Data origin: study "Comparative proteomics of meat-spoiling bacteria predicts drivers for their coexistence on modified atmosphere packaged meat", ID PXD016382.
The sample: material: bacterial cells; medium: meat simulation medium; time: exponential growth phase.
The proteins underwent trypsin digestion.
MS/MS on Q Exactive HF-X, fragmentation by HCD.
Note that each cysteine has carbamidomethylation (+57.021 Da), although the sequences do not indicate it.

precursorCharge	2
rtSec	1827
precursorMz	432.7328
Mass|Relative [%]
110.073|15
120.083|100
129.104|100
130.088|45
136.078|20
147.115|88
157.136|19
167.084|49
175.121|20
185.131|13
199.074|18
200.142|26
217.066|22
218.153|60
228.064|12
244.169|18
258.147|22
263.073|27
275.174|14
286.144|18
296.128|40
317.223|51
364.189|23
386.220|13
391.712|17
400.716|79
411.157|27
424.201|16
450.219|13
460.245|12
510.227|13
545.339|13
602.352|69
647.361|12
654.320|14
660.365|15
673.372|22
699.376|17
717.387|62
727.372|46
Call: FGTVESPK
Certainty: near certain
Next best: none in contention
PTMs: none; Theoretical neutral mass: 863.4389 Da; Precursor mass error: +14.1 ppm; Backbone bonds with an ion: 5 of 7; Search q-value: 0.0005; Protein: Signal peptide peptidase SppA (sppA, A0AAW9K6V7); Location: 330-337; Taxon: Carnobacterium maltaromaticum; Stretches of unproven order: T3-V4, E5-S6
Fragment annotation: 120.083 [imm(F)]; 129.104 [y1-H2O+]; 130.088 [y1-NH3+]; 147.115 [y1+]; 244.169 [y2+]; 258.147 [int. GTV]; 460.245 [y4+]; 660.365 [y6+]; 699.376 [y7-H2O+]; 717.387 [y7+]